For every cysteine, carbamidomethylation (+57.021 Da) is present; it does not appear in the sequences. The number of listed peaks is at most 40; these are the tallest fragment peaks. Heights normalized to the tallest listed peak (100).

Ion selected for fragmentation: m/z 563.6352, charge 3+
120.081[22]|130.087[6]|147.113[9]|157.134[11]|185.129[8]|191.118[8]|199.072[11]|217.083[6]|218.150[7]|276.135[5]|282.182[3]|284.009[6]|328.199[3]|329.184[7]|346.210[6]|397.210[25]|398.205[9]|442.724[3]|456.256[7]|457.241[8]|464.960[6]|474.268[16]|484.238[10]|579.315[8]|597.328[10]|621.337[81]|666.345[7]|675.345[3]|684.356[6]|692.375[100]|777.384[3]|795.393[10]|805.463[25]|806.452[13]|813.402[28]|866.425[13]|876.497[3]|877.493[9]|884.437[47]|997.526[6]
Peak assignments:
692.375: y6+
621.337: y5+
884.437: b9+
813.402: b8+
397.210: b4+
805.463: y7+
120.081: imm F
474.268: y4+
866.425: b9-H2O+
157.134: int. AL-CO
199.072: int. SQ[Deamidated]-H2O
484.238: b5+
597.328: b6+
795.393: b8-H2O+
147.113: y1+
457.241: y4-NH3+
185.129: int. AL
579.315: b6-H2O+
329.184: y3-NH3+
666.345: b7-H2O+
456.256: y4-H2O+
218.150: y2+
346.210: y3+
684.356: b7+
217.083: int. SQ[Deamidated]
997.526: b10+
130.087: y1-NH3+
276.135: int. FQ
282.182: b3+
876.497: y8+
675.345: y6-NH3+
328.199: y3-H2O+
Likeliest peptide: PALDSLSQ[Deamidated]AIAFQQAK (very high)
Modifications: deamidation on Q8; Calculated mass: 1687.8781 Da; Precursor error: +3.4 ppm; Cleavages seen: 13 of 15; From protein: Zinc finger CCHC-type and RNA-binding motif-containing protein 1 (ZCRB1, Q8TBF4); Residues: 162-177; Taxon: Homo sapiens; Residues whose order the peaks leave open: P1-L3

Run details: Sample organism: Homo sapiens. Fragmentation technique: HCD.